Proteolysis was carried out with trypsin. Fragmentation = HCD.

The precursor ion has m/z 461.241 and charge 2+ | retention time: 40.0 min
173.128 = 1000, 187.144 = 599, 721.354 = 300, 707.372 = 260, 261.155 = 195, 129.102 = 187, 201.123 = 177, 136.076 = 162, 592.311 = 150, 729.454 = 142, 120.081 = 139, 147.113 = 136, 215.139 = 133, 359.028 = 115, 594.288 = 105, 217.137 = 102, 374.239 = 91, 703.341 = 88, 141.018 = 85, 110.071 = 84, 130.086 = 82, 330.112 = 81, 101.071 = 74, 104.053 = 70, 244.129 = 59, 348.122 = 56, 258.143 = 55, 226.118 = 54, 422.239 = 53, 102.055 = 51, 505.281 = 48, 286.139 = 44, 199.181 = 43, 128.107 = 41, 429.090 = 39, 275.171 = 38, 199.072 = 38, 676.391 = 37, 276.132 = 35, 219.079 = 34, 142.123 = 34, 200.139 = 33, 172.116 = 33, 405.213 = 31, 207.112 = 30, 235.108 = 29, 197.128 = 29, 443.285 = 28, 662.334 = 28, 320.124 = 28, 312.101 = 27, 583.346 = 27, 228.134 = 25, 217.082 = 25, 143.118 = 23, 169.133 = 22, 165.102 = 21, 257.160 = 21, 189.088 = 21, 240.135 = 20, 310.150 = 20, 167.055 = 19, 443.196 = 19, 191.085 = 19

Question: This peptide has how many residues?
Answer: It contains 8 residues.

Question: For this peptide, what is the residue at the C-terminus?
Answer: Lysine, K.

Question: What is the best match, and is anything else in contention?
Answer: SLESMLNK (confident)

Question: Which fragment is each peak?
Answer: y1 (147.113), y2 (261.155), y3 (374.239), y4 (505.281), y5 (592.311), y6 (721.354), b2 (201.123), y1-H2O (129.102), y1-NH3 (130.086), y2-NH3 (244.129), y6-H2O (703.341), a2 (173.128), int(ES-CO) (189.088), int(SM-CO) (191.085), int(ES-H2O) (199.072), int(LN-CO) (200.139), int(ES) (217.082), int(SM) (219.079), int(LN) (228.134), int(ESM-H2O) (330.112), int(ESM) (348.122), immonium E (102.055), immonium M (104.053)

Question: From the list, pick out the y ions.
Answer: y1, y2, y3, y4, y5 and y6.

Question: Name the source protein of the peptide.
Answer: Protein TASOR (TASOR, Q9UK61), residues 259 to 266.

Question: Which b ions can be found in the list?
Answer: b2.

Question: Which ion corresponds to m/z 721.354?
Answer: m/z 721.354 is identified as y6, representing the last 6 residues (ESMLNK), charge 1+.